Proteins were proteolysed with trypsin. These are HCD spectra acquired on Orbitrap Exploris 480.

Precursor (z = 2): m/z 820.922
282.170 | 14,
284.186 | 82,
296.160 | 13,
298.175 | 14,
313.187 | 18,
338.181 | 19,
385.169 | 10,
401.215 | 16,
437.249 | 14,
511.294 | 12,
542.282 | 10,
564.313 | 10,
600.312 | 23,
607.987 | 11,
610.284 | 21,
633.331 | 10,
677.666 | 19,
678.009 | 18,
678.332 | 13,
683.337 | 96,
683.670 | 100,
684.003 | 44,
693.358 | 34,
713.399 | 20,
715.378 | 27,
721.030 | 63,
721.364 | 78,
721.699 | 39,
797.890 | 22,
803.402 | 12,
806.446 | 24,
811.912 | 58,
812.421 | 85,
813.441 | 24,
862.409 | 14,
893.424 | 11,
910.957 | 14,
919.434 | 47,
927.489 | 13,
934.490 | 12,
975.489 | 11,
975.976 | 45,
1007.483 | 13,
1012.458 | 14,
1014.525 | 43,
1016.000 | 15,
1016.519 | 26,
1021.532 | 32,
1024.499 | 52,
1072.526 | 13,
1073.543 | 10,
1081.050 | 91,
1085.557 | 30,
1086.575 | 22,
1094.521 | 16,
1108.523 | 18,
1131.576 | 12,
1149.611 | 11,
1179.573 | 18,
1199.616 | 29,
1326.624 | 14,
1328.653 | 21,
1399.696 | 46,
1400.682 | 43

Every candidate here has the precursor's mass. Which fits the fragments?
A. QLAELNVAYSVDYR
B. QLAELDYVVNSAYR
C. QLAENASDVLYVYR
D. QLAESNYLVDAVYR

Answer: C

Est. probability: 0.90
Fragment assignments:
  811.912 parent-H2O 2+
  1024.499 b10-NH3
  1399.696 y12
  1014.525 y8
  1085.557 y9
  1199.616 y10
  600.312 y4
  1328.653 y11
  610.284 b6-NH3
  713.399 y5
  338.181 y2
  313.187 b3
  437.249 y3
  296.160 b3-NH3
  927.489 y7